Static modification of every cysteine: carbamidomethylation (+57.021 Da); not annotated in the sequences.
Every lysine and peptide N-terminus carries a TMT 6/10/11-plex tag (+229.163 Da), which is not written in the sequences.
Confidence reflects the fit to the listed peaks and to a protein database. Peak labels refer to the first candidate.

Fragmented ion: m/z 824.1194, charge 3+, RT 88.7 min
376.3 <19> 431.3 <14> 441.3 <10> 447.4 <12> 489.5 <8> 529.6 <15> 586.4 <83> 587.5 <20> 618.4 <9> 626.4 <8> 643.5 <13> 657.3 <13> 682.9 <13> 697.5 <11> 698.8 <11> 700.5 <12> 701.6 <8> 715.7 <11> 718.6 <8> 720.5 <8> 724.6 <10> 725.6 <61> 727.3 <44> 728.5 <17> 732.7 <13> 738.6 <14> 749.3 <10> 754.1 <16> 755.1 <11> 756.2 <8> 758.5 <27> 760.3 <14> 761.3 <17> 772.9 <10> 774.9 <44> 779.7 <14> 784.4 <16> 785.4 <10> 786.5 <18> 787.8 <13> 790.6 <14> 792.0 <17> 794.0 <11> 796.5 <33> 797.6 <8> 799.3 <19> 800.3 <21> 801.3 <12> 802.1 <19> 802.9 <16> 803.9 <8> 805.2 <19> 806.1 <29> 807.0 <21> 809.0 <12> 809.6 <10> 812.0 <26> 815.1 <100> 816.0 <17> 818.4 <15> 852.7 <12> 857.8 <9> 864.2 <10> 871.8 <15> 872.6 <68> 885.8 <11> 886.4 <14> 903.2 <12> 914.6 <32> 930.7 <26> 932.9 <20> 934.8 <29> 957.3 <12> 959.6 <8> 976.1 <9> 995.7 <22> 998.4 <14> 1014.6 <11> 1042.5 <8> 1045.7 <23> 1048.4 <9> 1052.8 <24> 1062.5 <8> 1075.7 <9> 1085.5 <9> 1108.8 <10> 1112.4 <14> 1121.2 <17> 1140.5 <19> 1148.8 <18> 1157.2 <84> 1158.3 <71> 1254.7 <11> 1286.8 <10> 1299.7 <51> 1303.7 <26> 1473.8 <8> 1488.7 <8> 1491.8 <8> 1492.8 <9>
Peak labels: y_1 +K = 376.3, y_2 +A = 447.4, y_4 +PV = 643.5, y_5 +G = 700.5, y_7 2+ +NK = 586.4, y_8 +D = 1286.8, y_10 2+ +TW = 787.8, y_12 2+ +IG = 872.6, y_14 2+ +MD = 995.7, y_15 2+ +N = 1052.8, b_4 = 727.3, b_7 +IGT = 998.4, b_9 +WD = 1299.7, b_12 2+ +NKG = 914.6, y_4-NH3 = 626.4, precursor-H2O 3+ = 818.4
Proposed peptide: HNMDIGTWDNKGPVAK (confidence 99%)
Modifications: only the fixed ones | Calculated monoisotopic mass: 2469.3407 Da | Precursor mass error: -1.8 ppm | Backbone bonds with an ion: 11 of 15 | Protein match: YTH domain-containing family protein 2 (YTHDF2, Q9Y5A9) | Location: 271-286 | Species: Homo sapiens | Neutral mass: 2469.336 Da | Residues whose order the peaks leave open: M3-D4, I5-G6, N10-K11, P13-V14

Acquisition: Material from Homo sapiens was analysed. Proteins were cut into peptides with trypsin. The fragmentation method was CID, and the measurements were made on Orbitrap Fusion Lumos. Fragment m/z values are accurate only to about 0.5.